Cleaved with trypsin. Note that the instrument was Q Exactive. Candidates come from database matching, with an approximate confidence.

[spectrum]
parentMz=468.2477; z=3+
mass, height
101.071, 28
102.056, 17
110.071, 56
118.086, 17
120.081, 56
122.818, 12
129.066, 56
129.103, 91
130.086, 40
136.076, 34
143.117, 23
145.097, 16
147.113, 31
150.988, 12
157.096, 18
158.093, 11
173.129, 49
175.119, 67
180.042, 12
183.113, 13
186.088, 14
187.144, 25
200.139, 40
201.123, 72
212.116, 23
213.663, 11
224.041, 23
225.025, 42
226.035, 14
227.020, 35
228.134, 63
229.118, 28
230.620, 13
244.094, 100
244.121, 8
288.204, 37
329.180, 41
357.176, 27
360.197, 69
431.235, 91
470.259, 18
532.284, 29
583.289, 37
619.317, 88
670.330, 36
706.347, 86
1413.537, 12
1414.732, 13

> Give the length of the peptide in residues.
It contains 14 residues.

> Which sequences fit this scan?
AGDIINISSTAGQR
Posterior probability: 0.99

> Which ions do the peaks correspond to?
m/z 175.119: y(1)
m/z 360.197: y(3)
m/z 431.235: y(4)
m/z 532.284: y(5)
m/z 619.317: y(6)
m/z 706.347: y(7)
m/z 129.066: b(2)
m/z 244.094: b(3)
m/z 357.176: b(4)
m/z 470.259: b(5)
m/z 158.093: y(1)-NH3
m/z 101.071: a(2)
m/z 329.180: a(4)